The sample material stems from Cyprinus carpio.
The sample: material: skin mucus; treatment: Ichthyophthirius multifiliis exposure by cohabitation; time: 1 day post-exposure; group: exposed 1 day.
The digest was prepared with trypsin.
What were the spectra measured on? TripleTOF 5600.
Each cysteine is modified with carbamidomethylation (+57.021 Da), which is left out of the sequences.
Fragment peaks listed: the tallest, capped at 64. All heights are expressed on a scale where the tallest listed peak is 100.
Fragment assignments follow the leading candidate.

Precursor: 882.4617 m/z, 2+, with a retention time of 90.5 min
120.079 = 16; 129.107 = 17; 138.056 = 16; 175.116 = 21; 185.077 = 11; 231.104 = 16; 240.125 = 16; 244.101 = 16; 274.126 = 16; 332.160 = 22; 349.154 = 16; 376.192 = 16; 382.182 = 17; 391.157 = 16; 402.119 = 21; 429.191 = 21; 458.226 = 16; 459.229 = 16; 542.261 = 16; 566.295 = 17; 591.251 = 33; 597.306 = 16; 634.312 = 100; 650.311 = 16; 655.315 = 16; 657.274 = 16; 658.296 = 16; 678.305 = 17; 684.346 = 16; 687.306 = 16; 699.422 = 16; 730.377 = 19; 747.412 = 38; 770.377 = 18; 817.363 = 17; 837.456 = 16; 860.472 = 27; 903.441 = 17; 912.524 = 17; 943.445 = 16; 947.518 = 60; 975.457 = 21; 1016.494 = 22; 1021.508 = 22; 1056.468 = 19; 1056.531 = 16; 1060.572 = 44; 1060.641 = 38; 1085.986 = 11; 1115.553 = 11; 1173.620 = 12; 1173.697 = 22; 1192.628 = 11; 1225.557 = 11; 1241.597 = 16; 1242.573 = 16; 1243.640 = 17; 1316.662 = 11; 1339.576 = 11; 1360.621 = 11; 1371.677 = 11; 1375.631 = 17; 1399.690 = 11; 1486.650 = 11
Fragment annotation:
- y1, 175.116
- y6, 634.312
- y7, 747.412
- y8, 860.472
- y9, 947.518
- y11, 1173.697
- b5, 591.251
- y7-NH3, 730.377
- b6-NH3, 687.306
- Imm-F, 120.079
Best match: AEQDFLLSLLPSSSTR
Confidence: 0.90
PTMs: none
Formula: C77H126N20O27
Mass error: -0.7 ppm
Share of listed intensity explained: 28%
Backbone bonds with an ion: 6 of 15
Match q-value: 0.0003
Precursor neutral mass: 1762.909 Da
Residues the ladder does not order: A1-F5, P11-T15